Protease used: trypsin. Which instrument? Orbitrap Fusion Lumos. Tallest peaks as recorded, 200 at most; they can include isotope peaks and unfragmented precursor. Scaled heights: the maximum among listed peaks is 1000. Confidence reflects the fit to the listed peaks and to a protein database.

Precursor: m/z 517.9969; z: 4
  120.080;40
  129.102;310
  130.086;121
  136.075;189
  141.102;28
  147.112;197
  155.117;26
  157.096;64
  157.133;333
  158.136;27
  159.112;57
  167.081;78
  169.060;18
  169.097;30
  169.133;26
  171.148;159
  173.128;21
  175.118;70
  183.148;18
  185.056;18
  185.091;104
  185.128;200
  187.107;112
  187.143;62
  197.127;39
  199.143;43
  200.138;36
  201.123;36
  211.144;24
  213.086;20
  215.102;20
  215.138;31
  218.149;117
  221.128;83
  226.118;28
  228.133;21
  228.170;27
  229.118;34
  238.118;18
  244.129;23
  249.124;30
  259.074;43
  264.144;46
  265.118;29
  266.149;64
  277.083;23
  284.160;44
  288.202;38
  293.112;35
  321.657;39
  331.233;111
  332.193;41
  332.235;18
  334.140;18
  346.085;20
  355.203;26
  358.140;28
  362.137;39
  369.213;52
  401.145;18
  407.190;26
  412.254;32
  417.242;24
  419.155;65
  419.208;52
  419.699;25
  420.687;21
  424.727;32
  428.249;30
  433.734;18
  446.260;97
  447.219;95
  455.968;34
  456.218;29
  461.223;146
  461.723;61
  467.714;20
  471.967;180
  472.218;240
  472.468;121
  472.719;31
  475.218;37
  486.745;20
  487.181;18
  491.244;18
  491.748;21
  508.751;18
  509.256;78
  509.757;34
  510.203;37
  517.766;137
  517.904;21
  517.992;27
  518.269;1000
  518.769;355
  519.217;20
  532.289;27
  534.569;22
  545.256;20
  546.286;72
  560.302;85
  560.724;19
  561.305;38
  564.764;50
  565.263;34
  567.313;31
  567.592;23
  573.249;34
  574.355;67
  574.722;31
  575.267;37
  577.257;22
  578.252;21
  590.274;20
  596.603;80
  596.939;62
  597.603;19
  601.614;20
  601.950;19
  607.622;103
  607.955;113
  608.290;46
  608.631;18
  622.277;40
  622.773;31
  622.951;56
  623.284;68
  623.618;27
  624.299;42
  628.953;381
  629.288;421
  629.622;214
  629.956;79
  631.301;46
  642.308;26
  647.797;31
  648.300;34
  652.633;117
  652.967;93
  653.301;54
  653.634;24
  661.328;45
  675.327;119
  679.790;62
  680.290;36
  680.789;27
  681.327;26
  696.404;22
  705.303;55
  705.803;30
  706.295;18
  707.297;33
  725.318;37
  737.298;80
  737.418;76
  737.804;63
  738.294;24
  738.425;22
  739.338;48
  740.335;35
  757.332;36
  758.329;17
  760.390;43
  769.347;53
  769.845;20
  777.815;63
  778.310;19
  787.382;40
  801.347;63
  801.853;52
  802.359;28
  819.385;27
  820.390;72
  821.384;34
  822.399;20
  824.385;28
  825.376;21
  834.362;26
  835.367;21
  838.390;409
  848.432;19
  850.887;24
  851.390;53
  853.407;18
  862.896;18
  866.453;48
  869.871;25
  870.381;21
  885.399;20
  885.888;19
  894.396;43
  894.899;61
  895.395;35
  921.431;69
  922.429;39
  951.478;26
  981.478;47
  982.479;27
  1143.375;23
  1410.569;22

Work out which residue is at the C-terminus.
That is lysine (K).

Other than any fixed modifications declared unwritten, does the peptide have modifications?
Yes, as follows: oxidation on M10.

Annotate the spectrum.
y1 +K = 147.112, y2 +A = 218.149, y3 +L = 331.233, y4 +D = 446.260, y5 +K = 574.355, y6 +Y = 737.418, y7 +E = 866.453, y7^2 = 433.734, y8 +D = 981.478, y8^2 = 491.244, y9^2 +M[+15.9949] = 564.764, y10^2 +D = 622.277, y11^2 +D = 679.790, y12^2 +D = 737.298, y13^2 +K = 801.347, y13^3 = 534.569, y14^2 +V = 850.887, y14^3 = 567.592, y15^2 +S = 894.396, y15^3 = 596.603, y16^3 +P = 628.953, y16^4 = 471.967, y17^3 +A = 652.633, b2 +IA = 185.128, b4 +PS = 369.213, b15^2 = 869.871, y1-18 = 129.102, y1-17 = 130.086, y2-18 = 200.138, y2-17 = 201.123, y4-18 = 428.249, y7-18^2 = 424.727, y10-64^2 = 590.274, y12-64^2 = 705.303, y13-64^2 = 769.347, y15-18^2 = 885.399, y15-17^2 = 885.888, a2 = 157.133, internal-PSV-18 = 266.149, internal-PSV = 284.160, internal-DDD = 346.085, internal-YKD = 407.190, internal-PSVK = 412.254, internal-PSVKDD = 642.308, imm Y = 136.075, a2 iso1 = 158.136, y3 iso1 = 332.235, y16^4 iso1 = 472.218, y16^4 iso2 = 472.468, y16^4 iso3 = 472.719, y8^2 iso1 = 491.748, y9^2 iso1 = 565.263, y15^3 iso1 = 596.939, y10^2 iso1 = 622.773, y16^3 iso1 = 629.288, y16^3 iso2 = 629.622, y16^3 iso3 = 629.956, y17^3 iso1 = 652.967, y17^3 iso2 = 653.301, y17^3 iso3 = 653.634, y11^2 iso1 = 680.290, y11^2 iso2 = 680.789, y12-64^2 iso1 = 705.803, y12^2 iso1 = 737.804, y6 iso1 = 738.425, y13-64^2 iso1 = 769.845, y13^2 iso1 = 801.853, y13^2 iso2 = 802.359, y15^2 iso1 = 894.899, y15^2 iso2 = 895.395, y8 iso1 = 982.479

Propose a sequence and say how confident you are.
1. IAPSVKDDDM[+15.9949]DEYKDLAK (99%)